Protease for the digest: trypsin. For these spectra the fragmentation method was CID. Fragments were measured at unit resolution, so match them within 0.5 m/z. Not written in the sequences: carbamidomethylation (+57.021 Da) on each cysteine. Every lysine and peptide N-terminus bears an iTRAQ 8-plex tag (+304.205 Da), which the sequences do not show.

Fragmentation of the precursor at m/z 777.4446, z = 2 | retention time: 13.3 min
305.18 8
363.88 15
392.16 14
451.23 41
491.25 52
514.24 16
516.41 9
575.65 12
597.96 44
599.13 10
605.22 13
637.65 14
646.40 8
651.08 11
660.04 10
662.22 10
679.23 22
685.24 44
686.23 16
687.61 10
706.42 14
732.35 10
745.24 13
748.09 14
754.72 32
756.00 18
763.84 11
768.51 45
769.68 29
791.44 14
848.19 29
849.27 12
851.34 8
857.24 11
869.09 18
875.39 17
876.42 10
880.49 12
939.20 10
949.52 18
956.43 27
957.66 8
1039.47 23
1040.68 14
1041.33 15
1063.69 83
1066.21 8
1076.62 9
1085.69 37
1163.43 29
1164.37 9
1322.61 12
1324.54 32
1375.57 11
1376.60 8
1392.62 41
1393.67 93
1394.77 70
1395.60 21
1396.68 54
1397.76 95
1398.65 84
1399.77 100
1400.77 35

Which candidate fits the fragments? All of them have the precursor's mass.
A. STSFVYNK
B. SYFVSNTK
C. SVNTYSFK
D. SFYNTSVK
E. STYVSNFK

Answer: C
How many b and y ions match? 2 for A, 2 for B, 12 for C, 3 for D and 4 for E.

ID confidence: 0.99
Identified fragments:
| m/z | ion |
|---|---|
| 451.23 | y_1 |
| 685.24 | y_3 |
| 848.19 | y_4 |
| 949.52 | y_5 |
| 1063.69 | y_6 |
| 392.16 | b_1 |
| 491.25 | b_2 |
| 605.22 | b_3 |
| 706.42 | b_4 |
| 956.43 | b_6 |
| 851.34 | b_5-H2O |
| 768.51 | prec-H2O^2+ |
| 686.23 | y_3 isotope |
| 849.27 | y_4 isotope |